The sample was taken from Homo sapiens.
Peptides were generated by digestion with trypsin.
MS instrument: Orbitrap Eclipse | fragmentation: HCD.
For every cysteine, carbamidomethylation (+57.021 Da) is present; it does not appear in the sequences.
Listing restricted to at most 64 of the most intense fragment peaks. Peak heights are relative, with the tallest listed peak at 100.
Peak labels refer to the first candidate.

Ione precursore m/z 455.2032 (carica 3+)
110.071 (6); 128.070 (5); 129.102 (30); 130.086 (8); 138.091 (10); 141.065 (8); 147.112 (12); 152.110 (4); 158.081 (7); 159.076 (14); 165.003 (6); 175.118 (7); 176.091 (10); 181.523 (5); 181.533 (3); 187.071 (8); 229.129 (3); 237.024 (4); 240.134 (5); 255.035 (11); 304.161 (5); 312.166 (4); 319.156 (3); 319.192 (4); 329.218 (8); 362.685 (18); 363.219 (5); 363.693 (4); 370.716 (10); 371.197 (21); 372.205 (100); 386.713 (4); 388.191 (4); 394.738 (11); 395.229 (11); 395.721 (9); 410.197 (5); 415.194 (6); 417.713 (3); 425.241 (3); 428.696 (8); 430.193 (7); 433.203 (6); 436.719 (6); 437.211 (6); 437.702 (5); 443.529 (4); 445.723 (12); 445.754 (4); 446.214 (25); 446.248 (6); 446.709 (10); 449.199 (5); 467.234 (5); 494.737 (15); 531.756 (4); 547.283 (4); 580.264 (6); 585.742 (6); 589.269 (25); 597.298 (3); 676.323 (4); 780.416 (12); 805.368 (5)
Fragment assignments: 129.102 [y1-H2O]; 130.086 [y1-NH3]; 147.112 [y1]; 152.110 [y2^2]; 159.076 [a2]; 187.071 [b2]; 449.199 [p-H2O^3]; 467.234 [y7^2]; 531.756 [y8^2]; 547.283 [y4]; 580.264 [y9-H2O^2]; 589.269 [y9^2]; 676.323 [y5]; 805.368 [y6]
Rank 1: GEDEKEEEDRK
Posterior probability: 99%
Calculated monoisotopic mass: 1362.5899 Da
Precursor mass error: -1.6 ppm
Intensity explained: 22%
Source protein: High mobility group nucleosome-binding domain-containing protein 5 (HMGN5, P82970)
Residues: 193-203
Organism: Homo sapiens
Observed mass: 1362.588 Da
Order not shown by the fragments: G1-E2, E8-D9